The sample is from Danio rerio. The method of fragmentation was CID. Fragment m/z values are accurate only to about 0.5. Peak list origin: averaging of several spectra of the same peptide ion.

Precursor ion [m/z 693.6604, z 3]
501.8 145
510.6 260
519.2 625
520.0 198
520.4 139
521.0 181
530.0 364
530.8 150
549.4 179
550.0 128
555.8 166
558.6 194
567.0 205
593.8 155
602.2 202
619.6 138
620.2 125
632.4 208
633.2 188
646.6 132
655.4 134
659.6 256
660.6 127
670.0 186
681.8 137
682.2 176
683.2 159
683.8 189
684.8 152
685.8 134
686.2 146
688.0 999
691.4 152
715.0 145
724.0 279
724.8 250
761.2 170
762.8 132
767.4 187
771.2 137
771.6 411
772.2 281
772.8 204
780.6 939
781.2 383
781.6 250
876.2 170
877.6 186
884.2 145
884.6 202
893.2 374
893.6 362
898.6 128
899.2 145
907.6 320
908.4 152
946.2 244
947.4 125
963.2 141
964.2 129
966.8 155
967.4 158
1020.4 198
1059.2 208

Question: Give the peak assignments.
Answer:
519.2	y(5)
632.4	y(6)
761.2	y(7)
876.2	y(8)
963.2	y(9)
1020.4	y(10)
510.6	y(10) 2+
907.6	y(18) 2+
530.0	b(10) 2+
602.2	b(12) 2+
780.6	b(15) 2+
893.2	b(18) 2+

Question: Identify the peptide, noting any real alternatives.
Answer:
1. TYDADHSGVIGSDELPGAFK: 99%

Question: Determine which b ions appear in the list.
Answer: b10, b12, b15 and b18.

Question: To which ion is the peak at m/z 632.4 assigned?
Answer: That's y(6) at m/z 632.4, in other words the last 6 residues (LPGAFK), charge 1+.